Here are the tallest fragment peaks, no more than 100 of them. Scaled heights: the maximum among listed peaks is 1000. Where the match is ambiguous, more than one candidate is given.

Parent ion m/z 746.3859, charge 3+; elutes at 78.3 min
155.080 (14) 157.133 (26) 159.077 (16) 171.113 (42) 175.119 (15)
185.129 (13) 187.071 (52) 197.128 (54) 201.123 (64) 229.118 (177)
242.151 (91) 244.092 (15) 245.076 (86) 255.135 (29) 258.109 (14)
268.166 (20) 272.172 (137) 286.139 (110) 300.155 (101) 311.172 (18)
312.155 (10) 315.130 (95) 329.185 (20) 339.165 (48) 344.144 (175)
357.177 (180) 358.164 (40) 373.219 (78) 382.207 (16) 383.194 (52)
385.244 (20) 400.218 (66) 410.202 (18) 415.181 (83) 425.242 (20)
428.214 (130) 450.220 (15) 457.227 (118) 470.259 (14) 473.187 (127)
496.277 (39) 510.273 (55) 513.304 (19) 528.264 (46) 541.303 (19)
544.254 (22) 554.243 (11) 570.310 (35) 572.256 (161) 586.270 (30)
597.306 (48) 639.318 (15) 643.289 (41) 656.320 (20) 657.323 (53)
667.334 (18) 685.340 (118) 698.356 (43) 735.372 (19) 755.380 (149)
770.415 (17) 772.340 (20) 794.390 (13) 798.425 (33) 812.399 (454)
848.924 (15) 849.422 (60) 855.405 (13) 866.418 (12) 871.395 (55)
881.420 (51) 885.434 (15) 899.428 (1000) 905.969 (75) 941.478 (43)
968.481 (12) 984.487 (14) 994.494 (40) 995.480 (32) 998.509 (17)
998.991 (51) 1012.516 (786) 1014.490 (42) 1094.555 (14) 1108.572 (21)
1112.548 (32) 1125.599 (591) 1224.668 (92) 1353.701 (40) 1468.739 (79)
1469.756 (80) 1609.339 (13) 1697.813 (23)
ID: AGLDALDIDEVILSGGTSHTPR, confident, 99%
Mods: none; Monoisotopic mass: 2236.1335 Da; Precursor mass error: +1.0 ppm; Bonds covered: 19 of 21; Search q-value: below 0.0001; Order not shown by the fragments: A1-L3
Peak assignments:
ion	m/z
y9	899.428
y10	1012.516
y11	1125.599
y8	812.399
b4	357.177
int. LD	229.118
int. DID	344.144
y7	755.380
y2	272.172
b5	428.214
int. DIDE	473.187
int. LDID	457.227
int. GLD	286.139
int. LDA	300.155
y12	1224.668
b3	242.151
int. DE	245.076
int. DALD	415.181
y14	1468.739
y3	373.219
a5	400.218
int. LS	201.123
y4	510.273
int. DA	187.071
y9-H2O	881.420
y5	597.306
b4-H2O	339.165
y6	698.356
int. GL	171.113
y10-H2O	994.494
y13	1353.701
b10-H2O	995.480
b11	1112.548
int. AL-CO	157.133
y11-NH3	1108.572
b7	656.320
b6	541.303
a6	513.304
b5-H2O	410.202
y19²⁺	998.509
int. GT	159.077
y1	175.119
y9²⁺	450.220
y16²⁺	848.924
int. AL	185.129
y8-H2O	794.390
b9-H2O	866.418

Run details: The sample comes from Sordaria macrospora. Digested with trypsin.